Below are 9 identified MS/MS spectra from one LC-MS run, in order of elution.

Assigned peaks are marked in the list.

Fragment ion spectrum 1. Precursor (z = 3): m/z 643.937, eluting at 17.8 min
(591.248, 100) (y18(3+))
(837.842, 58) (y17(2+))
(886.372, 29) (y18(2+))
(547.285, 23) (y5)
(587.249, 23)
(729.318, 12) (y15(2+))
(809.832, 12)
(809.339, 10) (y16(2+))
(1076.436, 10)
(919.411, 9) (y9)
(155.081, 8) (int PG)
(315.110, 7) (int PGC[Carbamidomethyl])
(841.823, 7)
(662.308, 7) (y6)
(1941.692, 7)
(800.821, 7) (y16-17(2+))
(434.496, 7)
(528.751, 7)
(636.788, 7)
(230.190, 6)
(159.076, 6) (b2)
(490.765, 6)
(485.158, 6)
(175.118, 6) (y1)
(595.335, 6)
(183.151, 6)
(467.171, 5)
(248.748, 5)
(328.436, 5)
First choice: ASPGC[Carbamidomethyl]GEAGSHGAEDEATAR 90%
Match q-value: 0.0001
Protein: Eukaryotic glutathione synthase, atp binding domain-containing protein (TGGT1_226800, S7UWP8)

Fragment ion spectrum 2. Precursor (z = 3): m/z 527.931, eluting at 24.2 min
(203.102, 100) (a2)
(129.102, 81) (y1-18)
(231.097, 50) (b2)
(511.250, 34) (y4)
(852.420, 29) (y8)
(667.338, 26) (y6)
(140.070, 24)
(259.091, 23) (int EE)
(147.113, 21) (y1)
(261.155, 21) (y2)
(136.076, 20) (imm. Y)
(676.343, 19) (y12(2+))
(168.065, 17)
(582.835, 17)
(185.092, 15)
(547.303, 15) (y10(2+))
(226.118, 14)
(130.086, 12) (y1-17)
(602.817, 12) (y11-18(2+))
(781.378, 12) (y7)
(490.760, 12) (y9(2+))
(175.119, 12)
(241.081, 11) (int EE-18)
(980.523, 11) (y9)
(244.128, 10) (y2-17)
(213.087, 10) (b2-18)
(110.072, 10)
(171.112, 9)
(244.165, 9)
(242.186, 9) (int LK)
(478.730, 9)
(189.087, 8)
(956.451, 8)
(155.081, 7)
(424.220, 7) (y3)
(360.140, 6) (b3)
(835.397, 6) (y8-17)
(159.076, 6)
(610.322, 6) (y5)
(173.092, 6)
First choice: TEEELKANGVSYNK 99%
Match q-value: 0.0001
Protein: Dihydrolipoyl dehydrogenase (TGGT1_206470, A0A125YH62)

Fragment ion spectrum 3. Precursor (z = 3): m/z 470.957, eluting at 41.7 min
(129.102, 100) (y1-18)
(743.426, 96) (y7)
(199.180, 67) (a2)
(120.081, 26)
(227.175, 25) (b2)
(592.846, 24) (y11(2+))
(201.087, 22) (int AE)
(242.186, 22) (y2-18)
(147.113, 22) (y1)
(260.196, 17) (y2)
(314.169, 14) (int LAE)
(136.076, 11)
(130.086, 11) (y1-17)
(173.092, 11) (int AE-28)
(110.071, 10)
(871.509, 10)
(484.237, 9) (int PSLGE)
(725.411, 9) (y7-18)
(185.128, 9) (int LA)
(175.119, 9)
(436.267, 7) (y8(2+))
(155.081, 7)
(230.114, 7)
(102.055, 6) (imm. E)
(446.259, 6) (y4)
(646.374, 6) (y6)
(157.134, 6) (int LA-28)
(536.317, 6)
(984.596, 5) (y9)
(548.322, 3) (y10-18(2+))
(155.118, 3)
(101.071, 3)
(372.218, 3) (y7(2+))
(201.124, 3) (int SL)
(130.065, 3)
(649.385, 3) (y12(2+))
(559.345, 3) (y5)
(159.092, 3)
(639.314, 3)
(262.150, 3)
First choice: LLAELKPSLGELK 99%
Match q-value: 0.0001
Protein: AMP-binding enzyme domain-containing protein (TGGT1_310150, S7W186)

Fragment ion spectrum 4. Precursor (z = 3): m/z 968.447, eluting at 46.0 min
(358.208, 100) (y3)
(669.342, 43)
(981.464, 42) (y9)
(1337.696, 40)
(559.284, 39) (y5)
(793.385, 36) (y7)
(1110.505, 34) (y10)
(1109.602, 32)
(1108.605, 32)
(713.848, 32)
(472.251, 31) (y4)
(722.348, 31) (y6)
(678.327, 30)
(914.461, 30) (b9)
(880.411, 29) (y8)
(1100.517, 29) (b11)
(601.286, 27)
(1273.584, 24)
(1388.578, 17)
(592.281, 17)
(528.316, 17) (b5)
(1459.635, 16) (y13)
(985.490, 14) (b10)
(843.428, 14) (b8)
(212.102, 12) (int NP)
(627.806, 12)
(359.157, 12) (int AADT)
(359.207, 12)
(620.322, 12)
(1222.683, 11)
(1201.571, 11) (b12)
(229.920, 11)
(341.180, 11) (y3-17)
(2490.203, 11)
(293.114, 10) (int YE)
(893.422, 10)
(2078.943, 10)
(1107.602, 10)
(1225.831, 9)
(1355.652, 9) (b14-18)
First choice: APLFVGEEAADTATAADYETSAYSNPNK 99%
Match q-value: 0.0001
Protein: MORN repeat-containing protein (TGGT1_313290, S7W874)

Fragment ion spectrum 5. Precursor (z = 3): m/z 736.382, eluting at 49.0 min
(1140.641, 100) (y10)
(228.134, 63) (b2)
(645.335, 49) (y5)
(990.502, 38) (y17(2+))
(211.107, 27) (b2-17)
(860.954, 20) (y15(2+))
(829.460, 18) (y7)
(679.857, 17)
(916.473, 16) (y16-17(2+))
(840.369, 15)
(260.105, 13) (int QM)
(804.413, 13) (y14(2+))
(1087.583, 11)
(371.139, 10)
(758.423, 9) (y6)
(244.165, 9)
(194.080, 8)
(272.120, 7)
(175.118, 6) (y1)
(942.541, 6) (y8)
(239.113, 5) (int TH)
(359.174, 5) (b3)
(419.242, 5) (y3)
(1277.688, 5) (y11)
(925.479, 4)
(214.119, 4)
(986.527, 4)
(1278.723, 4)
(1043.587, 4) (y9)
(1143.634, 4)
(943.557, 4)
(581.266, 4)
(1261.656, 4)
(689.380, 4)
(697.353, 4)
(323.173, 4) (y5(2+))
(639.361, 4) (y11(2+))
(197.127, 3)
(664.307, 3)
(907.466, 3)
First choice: VQMQLNDTHPTIAIPELMR 99%
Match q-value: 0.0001
Protein: Alpha-1,4 glucan phosphorylase (TGGT1_310670, S7UT34)

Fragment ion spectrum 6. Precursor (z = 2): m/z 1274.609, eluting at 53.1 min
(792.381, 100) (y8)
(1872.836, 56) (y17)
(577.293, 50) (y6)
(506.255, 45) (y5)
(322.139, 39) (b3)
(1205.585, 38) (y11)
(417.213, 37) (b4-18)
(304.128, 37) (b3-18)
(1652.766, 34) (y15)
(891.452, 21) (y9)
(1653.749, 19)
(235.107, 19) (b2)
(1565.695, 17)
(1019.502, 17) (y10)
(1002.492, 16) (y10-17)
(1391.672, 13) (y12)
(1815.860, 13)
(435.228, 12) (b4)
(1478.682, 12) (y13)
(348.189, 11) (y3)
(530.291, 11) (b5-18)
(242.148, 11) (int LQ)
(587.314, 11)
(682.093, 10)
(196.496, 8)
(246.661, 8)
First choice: YASILQGYSSSWWQVSQAGTSNK 99%
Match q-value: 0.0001
Protein: SAG-related sequence SRS51 (TGGT1_308840, S7W107)

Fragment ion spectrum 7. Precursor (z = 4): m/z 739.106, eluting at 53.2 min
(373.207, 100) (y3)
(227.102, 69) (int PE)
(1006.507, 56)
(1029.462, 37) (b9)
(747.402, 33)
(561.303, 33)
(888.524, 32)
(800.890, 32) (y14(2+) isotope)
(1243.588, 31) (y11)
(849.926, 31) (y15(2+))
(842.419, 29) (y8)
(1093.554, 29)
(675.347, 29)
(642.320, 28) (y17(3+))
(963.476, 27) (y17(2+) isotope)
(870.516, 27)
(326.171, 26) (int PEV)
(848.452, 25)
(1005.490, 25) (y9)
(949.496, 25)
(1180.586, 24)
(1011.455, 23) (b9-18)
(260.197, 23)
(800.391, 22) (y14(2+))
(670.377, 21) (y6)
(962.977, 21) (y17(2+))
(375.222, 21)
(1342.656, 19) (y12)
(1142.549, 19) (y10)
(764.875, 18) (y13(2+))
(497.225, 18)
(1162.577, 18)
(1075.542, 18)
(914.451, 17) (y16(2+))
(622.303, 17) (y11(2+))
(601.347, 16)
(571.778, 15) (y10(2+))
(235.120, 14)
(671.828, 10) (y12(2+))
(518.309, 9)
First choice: EKDHVEGFSPEVAWVTHYGDSPLPEK 99%
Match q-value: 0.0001
Protein: proline--tRNA ligase (TGGT1_219850, S7V2A6)
Further peaks fit a co-eluting peptide: VVPHVLATAFSSGTTSVWDLK/3 at m/z 739.06, with y2 at 260.197; y3 at 375.222; y4 at 561.303; y6 at 747.402; y7 at 848.452; b9 at 888.524; y8 at 949.496; y10 at 1093.554; y11 at 1180.586

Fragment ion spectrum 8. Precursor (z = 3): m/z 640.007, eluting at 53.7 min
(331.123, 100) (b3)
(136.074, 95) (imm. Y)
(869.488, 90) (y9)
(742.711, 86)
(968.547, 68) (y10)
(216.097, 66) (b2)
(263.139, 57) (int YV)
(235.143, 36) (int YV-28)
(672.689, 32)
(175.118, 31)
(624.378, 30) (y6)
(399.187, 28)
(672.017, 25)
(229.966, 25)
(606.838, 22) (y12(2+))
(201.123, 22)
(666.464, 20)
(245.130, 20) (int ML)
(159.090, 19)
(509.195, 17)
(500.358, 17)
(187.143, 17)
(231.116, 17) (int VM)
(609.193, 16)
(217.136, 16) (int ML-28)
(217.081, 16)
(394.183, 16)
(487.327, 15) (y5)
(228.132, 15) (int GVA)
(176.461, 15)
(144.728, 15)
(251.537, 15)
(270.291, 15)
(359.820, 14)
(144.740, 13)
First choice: TNDIYVMLVSSAHGVALK 90%
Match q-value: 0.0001
Protein: Rab GDP dissociation inhibitor (TGGT1_202380, A0A125YTR7)

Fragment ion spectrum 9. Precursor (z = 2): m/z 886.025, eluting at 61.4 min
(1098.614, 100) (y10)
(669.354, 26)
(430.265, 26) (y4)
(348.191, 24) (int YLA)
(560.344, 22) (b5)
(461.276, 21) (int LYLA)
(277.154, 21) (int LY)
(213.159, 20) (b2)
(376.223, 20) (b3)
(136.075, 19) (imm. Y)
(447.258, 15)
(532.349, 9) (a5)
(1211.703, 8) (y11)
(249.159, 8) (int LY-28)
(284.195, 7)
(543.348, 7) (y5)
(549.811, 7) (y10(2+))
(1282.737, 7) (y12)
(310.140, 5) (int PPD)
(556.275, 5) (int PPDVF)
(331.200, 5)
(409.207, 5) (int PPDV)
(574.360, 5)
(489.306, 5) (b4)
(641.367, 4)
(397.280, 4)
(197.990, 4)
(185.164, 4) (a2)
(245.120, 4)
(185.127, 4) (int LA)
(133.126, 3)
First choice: VLYLALPPDVFLPSVK 90%
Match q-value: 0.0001
Protein: Glucose-6-phosphate 1-dehydrogenase (TGGT1_278830, S7UZN8)

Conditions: In terms of species, the sample is from Toxoplasma gondii GT1. Toxoplasma gondii tachyzoites with the rhoptry kinase RON13 knocked down were compared with parental parasites. RON4 was immunoprecipitated and analysed by mass spectrometry to study the RON complex. The study aims to show how RON13 affects phosphorylation and invasion. RON4 immunoprecipitate run into SDS-PAGE gel, in-gel trypsin digestion, nanoLC (Easy nLC 1000, C18) on Q Exactive Plus Orbitrap. The digestion used trypsin. MS used: Q Exactive Plus.